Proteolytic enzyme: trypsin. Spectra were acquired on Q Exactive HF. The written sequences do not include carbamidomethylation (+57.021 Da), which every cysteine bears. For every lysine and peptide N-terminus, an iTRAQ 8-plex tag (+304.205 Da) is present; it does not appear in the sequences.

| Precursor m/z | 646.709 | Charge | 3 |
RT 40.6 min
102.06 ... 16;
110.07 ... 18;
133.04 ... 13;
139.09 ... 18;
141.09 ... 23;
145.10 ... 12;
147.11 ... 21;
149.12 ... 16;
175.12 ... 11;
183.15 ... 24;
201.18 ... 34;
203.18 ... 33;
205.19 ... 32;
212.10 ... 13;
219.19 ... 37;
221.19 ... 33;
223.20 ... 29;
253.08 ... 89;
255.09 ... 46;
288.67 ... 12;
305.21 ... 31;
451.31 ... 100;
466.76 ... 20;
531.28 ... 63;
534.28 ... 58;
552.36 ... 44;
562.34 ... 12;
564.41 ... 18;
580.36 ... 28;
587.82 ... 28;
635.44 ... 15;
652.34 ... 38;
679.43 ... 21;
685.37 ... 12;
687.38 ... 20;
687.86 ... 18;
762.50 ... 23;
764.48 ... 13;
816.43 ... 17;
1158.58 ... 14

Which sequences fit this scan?
1. RDLNEELEALK | 0.99

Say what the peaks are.
y1 = 451.31; y2 = 564.41; y3 = 635.44; y4 = 764.48; b2^2+ = 288.67; b5^2+ = 466.76; b6^2+ = 531.28; b7^2+ = 587.82; b8^2+ = 652.34; b9^2+ = 687.86; E immonium = 102.06

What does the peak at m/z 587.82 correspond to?
At m/z 587.82: b7^2+, corresponding to the first 7 residues (RDLNEEL), charge 2+.

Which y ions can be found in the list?
y1, y2, y3 and y4.

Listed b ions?
b2, b5, b6, b7, b8 and b9.

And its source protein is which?
Putative myosin heavy chain, non-muscle-like (C7M84_023302, A0A3R7MQU7), residues 671 to 681.